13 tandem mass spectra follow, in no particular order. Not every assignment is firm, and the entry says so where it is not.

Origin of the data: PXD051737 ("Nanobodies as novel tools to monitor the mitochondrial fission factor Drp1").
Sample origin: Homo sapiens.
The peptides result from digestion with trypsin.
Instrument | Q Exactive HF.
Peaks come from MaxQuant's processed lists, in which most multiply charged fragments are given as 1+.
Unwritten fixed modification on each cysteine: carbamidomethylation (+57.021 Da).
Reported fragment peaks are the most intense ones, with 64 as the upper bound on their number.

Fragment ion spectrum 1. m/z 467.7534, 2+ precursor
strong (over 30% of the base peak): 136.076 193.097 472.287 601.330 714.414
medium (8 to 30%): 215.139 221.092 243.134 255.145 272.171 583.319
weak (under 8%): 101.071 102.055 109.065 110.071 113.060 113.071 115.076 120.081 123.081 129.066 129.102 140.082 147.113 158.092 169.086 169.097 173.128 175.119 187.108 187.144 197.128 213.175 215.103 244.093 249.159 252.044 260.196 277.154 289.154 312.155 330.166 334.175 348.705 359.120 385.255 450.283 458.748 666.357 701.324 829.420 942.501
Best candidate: GYIESLPR
Match probability: 99%
Molecular formula: C42H67N11O13; Theoretical neutral mass: 933.4920 Da; Mass error: +0.3 ppm
Interpreted peaks: 175.12: y1, 272.17: y2, 385.26: y3, 472.29: y4, 601.33: y5, 714.41: y6, 221.09: b2, 334.18: b3, 158.09: y1-NH3, 255.15: y2-NH3, 583.32: y5-H2O, 348.71: y6-H2O^2+, 193.10: a2, 458.75: parent-H2O^2+, 215.14: int(IE-CO), 243.13: int(IE), 249.16: int(YI-CO), 277.15: int(YI), 312.16: int(IES-H2O), 330.17: int(IES), 102.06: imm E, 136.08: imm Y

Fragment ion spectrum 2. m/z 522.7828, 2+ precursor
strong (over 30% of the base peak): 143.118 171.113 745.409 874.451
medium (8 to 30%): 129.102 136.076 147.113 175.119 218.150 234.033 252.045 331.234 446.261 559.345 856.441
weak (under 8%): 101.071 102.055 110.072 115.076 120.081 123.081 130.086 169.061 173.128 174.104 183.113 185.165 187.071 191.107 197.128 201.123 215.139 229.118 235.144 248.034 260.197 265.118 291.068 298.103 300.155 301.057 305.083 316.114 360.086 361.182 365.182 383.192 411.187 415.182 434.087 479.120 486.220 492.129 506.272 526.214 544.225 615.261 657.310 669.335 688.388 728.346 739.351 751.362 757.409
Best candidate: AVEGEIDLAK
Match probability: 99%
Molecular formula: C45H77N11O17; Theoretical neutral mass: 1043.5499 Da; Mass error: +1.1 ppm
Interpreted peaks: 147.11: y1, 218.15: y2, 331.23: y3, 446.26: y4, 559.35: y5, 688.39: y6, 745.41: y7, 874.45: y8, 171.11: b2, 300.16: b3, 486.22: b5, 129.10: y1-H2O, 130.09: y1-NH3, 201.12: y2-NH3, 856.44: y8-H2O, 143.12: a2, 169.06: int(EG-H2O), 187.07: int(EG), 229.12: int(VE), 298.10: int(EGE-H2O), 316.11: int(EGE), 415.18: int(VEGE), 102.06: imm E

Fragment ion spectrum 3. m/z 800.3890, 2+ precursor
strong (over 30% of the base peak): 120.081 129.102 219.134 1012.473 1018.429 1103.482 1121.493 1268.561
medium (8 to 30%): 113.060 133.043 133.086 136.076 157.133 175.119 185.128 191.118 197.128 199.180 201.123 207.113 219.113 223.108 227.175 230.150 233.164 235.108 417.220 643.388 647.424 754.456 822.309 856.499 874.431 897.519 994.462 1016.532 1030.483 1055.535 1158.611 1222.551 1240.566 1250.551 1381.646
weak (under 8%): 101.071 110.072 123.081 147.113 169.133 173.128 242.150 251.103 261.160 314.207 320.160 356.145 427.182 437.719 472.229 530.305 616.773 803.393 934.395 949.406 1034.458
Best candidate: AFTKPEEACSFILS
Match probability: 99%
Molecular formula: C72H110N16O23S; Theoretical neutral mass: 1598.7650 Da; Mass error: -1.0 ppm
Interpreted peaks: 219.13: y2, 219.11: b2, 320.16: b3, 803.39: b7, 874.43: b8, 437.72: b8^2+, 1034.46: b9, 1121.49: b10, 1268.56: b11, 1381.65: b12, 201.12: y2-H2O, 314.21: y3-H2O, 1103.48: b10-H2O, 1250.55: b11-H2O, 191.12: a2, 1240.57: a11, 199.18: int(IL-CO), 207.11: int(SF-CO), 227.18: int(IL), 230.15: int(TK), 233.16: int(FI-CO), 235.11: int(SF), 261.16: int(FI), 356.15: int(PEE), 427.18: int(PEEA), 120.08: imm F, 133.04: imm C(cam)

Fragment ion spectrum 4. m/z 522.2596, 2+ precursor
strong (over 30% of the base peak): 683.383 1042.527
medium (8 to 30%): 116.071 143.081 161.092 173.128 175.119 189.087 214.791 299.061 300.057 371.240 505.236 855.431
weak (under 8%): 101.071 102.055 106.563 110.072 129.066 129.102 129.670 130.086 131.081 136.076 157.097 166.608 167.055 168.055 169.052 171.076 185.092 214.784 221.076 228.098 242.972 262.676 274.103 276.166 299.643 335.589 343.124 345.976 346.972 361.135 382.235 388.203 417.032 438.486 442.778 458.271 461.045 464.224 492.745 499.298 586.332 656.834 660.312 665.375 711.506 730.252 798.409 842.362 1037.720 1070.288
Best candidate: STGDPSQPVR
Match probability: 99%
Molecular formula: C42H70N14O17; Theoretical neutral mass: 1042.5043 Da; Mass error: +0.3 ppm
Interpreted peaks: 175.12: y1, 371.24: y3, 499.30: y4, 586.33: y5, 683.38: y6, 798.41: y7, 855.43: y8, 189.09: b2, 361.14: b4, 665.38: y6-H2O, 171.08: b2-H2O, 228.10: b3-H2O, 343.12: b4-H2O, 161.09: a2, 157.10: int(PS-CO), 185.09: int(PS), 274.10: int(TGD), 101.07: imm Q

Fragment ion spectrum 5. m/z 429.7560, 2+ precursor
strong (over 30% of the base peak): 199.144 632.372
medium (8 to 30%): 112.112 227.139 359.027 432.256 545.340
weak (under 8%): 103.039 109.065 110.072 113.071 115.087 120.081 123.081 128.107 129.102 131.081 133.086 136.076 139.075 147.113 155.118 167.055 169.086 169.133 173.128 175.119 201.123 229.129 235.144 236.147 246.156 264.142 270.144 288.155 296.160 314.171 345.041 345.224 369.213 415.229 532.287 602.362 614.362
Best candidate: [Delta:H(2)C(2)]-SISISVAR
Match probability: 75%
Close rivals: none of these, probability 25%
Interpreted peaks: 175.12: y1, 246.16: y2, 345.22: y3, 432.26: y4, 545.34: y5, 632.37: y6, 227.14: b2, 314.17: b3, 229.13: y2-NH3, 415.23: y4-NH3, 614.36: y6-H2O, 296.16: b3-H2O, 199.14: a2, 173.13: int(IS-CO), 201.12: int(IS), 270.14: int(SIS-H2O), 288.16: int(SIS)

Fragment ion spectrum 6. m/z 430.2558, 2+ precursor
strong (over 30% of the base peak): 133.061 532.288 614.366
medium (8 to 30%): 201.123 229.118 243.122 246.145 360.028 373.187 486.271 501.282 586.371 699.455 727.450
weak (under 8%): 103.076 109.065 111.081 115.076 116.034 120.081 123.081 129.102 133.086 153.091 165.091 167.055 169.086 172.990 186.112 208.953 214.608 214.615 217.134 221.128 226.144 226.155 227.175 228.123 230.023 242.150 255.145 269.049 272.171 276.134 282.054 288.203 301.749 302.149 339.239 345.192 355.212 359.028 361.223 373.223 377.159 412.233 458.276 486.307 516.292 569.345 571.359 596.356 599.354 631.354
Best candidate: KPFGAILN
Match probability: 98%
Molecular formula: C41H66N10O10; Theoretical neutral mass: 858.4963 Da; Mass error: +0.8 ppm
Interpreted peaks: 133.06: y1, 246.15: y2, 226.16: b2, 373.22: b3, 501.28: b5, 614.37: b6, 727.45: b7, 116.03: y1-NH3, 229.12: y2-NH3, 355.21: b3-H2O, 412.23: b4-H2O, 596.36: b6-H2O, 586.37: a6, 699.46: a7, 227.18: int(IL), 242.15: int(GAI), 276.13: int(FGA), 302.15: int(PFG), 373.19: int(PFGA), 486.27: int(PFGAI), 599.35: int(PFGAIL), 120.08: imm F

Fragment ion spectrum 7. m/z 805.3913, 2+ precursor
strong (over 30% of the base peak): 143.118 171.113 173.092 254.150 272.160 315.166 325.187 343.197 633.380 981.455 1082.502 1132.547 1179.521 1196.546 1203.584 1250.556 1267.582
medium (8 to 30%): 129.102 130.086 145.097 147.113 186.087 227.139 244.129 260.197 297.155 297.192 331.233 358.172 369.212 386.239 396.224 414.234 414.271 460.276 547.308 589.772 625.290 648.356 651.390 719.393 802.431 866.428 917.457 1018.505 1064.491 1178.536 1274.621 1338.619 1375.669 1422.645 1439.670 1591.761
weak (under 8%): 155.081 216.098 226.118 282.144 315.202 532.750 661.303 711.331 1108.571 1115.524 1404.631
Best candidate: AVTAANTDM[Oxidation]ATSEALK
Match probability: 99%
Molecular formula: C65H112N18O27S; Theoretical neutral mass: 1608.7665 Da; Mass error: +1.0 ppm
Interpreted peaks: 147.11: y1, 260.20: y2, 331.23: y3, 460.28: y4, 547.31: y5, 648.36: y6, 719.39: y7, 866.43: y8, 981.46: y9, 1082.50: y10, 1196.55: y11, 1267.58: y12, 1338.62: y13, 1439.67: y14, 171.11: b2, 272.16: b3, 343.20: b4, 414.23: b5, 129.10: y1-H2O, 130.09: y1-NH3, 802.43: y8-CH4SO, 917.46: y9-CH4SO, 1018.51: y10-CH4SO, 1064.49: y10-H2O, 532.75: y10-H2O^2+, 1132.55: y11-CH4SO, 1178.54: y11-H2O, 1179.52: y11-NH3, 589.77: y11-H2O^2+, 1203.58: y12-CH4SO, 1250.56: y12-NH3, 625.29: y12-H2O^2+, 1274.62: y13-CH4SO, 661.30: y13-NH3^2+, 1375.67: y14-CH4SO, 1422.65: y14-NH3, 711.33: y14-H2O^2+, 254.15: b3-H2O, 325.19: b4-H2O, 396.22: b5-H2O, 143.12: a2, 315.20: a4, 386.24: a5, 145.10: int(TA-CO), 155.08: int(TA-H2O), 173.09: int(TA), 186.09: int(AN), 216.10: int(NT), 226.12: int(TAA-H2O), 244.13: int(TAA), 358.17: int(TAAN)

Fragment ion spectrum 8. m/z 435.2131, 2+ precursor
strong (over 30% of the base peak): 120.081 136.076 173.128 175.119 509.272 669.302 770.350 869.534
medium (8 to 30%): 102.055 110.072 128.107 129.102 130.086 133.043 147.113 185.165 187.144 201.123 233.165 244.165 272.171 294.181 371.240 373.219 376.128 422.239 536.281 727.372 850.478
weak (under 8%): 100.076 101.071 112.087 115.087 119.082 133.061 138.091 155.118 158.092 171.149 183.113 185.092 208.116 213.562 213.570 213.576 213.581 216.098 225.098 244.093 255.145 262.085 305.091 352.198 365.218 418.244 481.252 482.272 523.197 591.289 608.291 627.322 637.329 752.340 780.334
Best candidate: VTCSGAFK
Match probability: 99%
Molecular formula: C37H60N10O12S; Theoretical neutral mass: 868.4113 Da; Mass error: +0.4 ppm
Interpreted peaks: 147.11: y1, 294.18: y2, 365.22: y3, 422.24: y4, 509.27: y5, 669.30: y6, 770.35: y7, 201.12: b2, 129.10: y1-H2O, 130.09: y1-NH3, 752.34: y7-H2O, 183.11: b2-H2O, 173.13: a2, 216.10: int(SGA), 262.09: int(TC), 305.09: int(CSG), 376.13: int(CSGA), 120.08: imm F, 133.04: imm C(cam)

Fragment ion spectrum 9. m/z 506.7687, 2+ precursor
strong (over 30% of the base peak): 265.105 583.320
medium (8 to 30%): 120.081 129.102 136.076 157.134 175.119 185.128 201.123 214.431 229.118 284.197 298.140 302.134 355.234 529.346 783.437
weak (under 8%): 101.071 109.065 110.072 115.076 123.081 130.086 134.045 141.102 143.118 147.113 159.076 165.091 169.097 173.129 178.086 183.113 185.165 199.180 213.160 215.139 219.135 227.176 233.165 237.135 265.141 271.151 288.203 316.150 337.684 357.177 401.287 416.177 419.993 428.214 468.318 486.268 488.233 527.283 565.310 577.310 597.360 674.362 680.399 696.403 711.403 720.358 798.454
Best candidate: AIVAIENPAD
Match probability: 99%
Molecular formula: C44H73N11O16; Theoretical neutral mass: 1011.5237 Da; Mass error: -0.8 ppm
Interpreted peaks: 134.05: y1, 302.13: y3, 416.18: y4, 185.13: b2, 284.20: b3, 355.23: b4, 468.32: b5, 597.36: b6, 711.40: b7, 157.13: a2

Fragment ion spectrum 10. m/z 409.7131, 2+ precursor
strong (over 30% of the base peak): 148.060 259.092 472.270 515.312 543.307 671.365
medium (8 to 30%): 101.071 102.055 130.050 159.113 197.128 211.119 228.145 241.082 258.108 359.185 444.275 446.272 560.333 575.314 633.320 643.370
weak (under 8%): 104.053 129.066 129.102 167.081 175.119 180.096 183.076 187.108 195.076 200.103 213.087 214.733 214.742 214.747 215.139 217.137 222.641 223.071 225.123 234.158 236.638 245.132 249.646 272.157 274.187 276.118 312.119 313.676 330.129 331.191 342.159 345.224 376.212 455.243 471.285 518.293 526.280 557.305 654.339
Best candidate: ARMLAQE
Match probability: 98%
Molecular formula: C33H59N11O11S; Theoretical neutral mass: 817.4116 Da; Mass error: +0.0 ppm
Interpreted peaks: 148.06: y1, 276.12: y2, 228.15: b2, 359.19: b3, 472.27: b4, 236.64: b4^2+, 543.31: b5, 272.16: b5^2+, 671.37: b6, 130.05: y1-H2O, 258.11: y2-H2O, 259.09: y2-NH3, 330.13: y3-NH3, 211.12: b2-NH3, 342.16: b3-NH3, 455.24: b4-NH3, 526.28: b5-NH3, 654.34: b6-NH3, 331.19: a3, 444.28: a4, 515.31: a5, 643.37: a6, 200.10: int(AQ), 217.14: int(ML-CO), 245.13: int(ML), 101.07: imm Q, 102.06: imm E, 104.05: imm M

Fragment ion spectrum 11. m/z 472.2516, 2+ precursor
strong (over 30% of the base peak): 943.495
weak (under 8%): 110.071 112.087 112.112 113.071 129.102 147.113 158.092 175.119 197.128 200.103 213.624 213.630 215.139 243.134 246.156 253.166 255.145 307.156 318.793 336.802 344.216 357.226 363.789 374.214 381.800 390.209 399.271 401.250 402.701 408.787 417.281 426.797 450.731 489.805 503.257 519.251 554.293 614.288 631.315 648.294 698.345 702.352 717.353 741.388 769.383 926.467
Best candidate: [Delta:H(2)C(2)]-IREESGAR
Match probability: 35%
Close rivals: none of these, probability 65%
Interpreted peaks: 175.12: y1, 246.16: y2, 390.21: y4, 519.25: y5, 648.29: y6, 402.70: y7^2+, 554.29: b4, 698.35: b6, 769.38: b7, 158.09: y1-NH3, 112.11: a1, 741.39: a7, 943.50: parent, 112.09: imm R-NH3

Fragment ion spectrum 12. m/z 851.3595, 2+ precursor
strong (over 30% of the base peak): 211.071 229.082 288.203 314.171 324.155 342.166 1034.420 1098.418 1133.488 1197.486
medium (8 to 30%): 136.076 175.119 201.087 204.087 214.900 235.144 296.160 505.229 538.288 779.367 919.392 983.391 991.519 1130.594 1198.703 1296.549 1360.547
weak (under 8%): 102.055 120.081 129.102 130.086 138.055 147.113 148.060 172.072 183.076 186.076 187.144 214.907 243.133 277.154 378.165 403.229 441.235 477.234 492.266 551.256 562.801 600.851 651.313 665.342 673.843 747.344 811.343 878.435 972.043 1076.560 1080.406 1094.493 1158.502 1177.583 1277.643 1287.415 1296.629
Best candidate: [Delta:H(2)C(2)]-DSLYVDGDCTM[Oxidation]DIR
Match probability: 85%
Close rivals: none of these, probability 15%
Theoretical neutral mass: 1700.7022 Da; Mass error: +1.3 ppm
Interpreted peaks: 175.12: y1, 288.20: y2, 403.23: y3, 651.31: y5, 811.34: y6, 983.39: y8, 1098.42: y9, 1197.49: y10, 1360.55: y11, 229.08: b2, 342.17: b3, 505.23: b4, 747.34: y6-CH4SO, 919.39: y8-CH4SO, 1034.42: y9-CH4SO, 1080.41: y9-H2O, 1133.49: y10-CH4SO, 1296.55: y11-CH4SO, 211.07: b2-H2O, 324.16: b3-H2O, 201.09: a2, 314.17: a3, 477.23: a4, 277.15: int(LY), 378.17: int(YVD), 136.08: imm Y

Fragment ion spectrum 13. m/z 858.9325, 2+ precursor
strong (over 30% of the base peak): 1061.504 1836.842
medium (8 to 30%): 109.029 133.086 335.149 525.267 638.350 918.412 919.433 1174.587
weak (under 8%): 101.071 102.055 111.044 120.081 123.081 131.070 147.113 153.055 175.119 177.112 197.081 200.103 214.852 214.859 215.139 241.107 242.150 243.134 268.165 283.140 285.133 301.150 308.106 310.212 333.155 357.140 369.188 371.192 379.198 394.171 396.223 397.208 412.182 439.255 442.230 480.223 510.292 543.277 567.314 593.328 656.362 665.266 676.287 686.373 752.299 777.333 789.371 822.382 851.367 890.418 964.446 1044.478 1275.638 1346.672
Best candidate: LQ[Deamidated]QATLPIVSNTDCR
Match probability: 90%
Close rivals: LQQ[Deamidated]ATLPIVSNTDCR, probability 5%
The doubt is over which residue is modified.
Molecular formula: C71H121N21O26S; Theoretical neutral mass: 1715.8512 Da; Mass error: -0.5 ppm
Interpreted peaks for the leading candidate: 175.12: y1, 335.15: y2, 665.27: y5, 752.30: y6, 851.37: y7, 964.45: y8, 1061.50: y9, 1174.59: y10, 1275.64: y11, 1346.67: y12, 243.13: b2, 371.19: b3, 442.23: b4, 543.28: b5, 656.36: b6, 1044.48: y9-NH3, 525.27: b5-H2O, 638.35: b6-H2O, 215.14: a2, 200.10: int(QA), 283.14: int(QAT-H2O), 301.15: int(QAT), 310.21: int(PIV), 101.07: imm Q